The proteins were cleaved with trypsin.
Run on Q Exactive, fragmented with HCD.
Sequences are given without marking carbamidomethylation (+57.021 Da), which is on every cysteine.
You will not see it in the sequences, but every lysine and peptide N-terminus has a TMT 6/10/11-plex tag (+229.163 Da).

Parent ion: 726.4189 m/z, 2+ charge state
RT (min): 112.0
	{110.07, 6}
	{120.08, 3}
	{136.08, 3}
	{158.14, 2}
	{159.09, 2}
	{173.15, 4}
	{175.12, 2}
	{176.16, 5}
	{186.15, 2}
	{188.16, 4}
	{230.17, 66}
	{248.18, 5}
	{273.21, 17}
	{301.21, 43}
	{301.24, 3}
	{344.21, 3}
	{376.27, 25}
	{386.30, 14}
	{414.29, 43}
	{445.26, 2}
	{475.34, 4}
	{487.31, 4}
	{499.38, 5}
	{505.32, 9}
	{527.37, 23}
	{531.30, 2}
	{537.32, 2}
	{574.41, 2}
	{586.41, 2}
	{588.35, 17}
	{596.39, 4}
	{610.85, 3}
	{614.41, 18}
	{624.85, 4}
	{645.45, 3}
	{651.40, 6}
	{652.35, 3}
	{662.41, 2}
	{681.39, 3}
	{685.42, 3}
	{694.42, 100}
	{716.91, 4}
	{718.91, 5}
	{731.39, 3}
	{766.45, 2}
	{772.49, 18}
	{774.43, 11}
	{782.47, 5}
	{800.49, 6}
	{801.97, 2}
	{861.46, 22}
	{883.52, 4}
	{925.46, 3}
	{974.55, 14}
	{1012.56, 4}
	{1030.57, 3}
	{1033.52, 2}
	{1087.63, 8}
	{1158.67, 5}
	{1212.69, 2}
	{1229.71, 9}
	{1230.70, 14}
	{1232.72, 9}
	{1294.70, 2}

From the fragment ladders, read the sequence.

Precursor m/z = 726.4189, charge = 2+, neutral mass = 1450.823 Da.

Take water plus a proton (19.018) as the start and read the y series from the C-terminus:
y1 376.27: +357.25 = K(+229.16)
y2 505.32: +129.05 = E
y3 652.35: +147.03 = M(+15.99)
y5 925.46: +273.11 = a mass that would fit C(+57.02) + L/I, or S + W
How far from the last y ion to MH+? 526.37 = residues not identified by this step

b series from the N-terminal end, starting value H+ (1.007):
b1 301.21: +300.20 = A with the terminal +229.16
b2 414.29: +113.08 = L/I
b3 527.37: +113.08 = L/I
b4 614.41: +87.04 = S
b5 800.49: +186.08 = W
Last b ion to whole peptide (MH+, less water): 633.33 = residues not identified by this step

It matches AIISWM(ox)EK, which is 1450.826 Da by calculation. The ladders do not distinguish L from I.

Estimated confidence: 99%
Fragment annotation: 694.42 -> precursor-CH4SO^2; 230.17 -> tag ion; 414.29 -> b2; 301.21 -> b1; 376.27 -> y1; 527.37 -> b3; 861.46 -> y5-CH4SO; 614.41 -> b4; 772.49 -> a5; 273.21 -> a1; 588.35 -> y3-CH4SO; 974.55 -> y6-CH4SO; 386.30 -> a2; 774.43 -> y4-CH4SO; 505.32 -> y2; 1087.63 -> y7-CH4SO; 800.49 -> b5; 499.38 -> a3; 782.47 -> b5-H2O; 1012.56 -> b7-CH4SO; 883.52 -> b6-CH4SO; 487.31 -> y2-H2O; 596.39 -> b4-H2O; 925.46 -> y5; 652.35 -> y3; 586.41 -> a4; 159.09 -> immonium W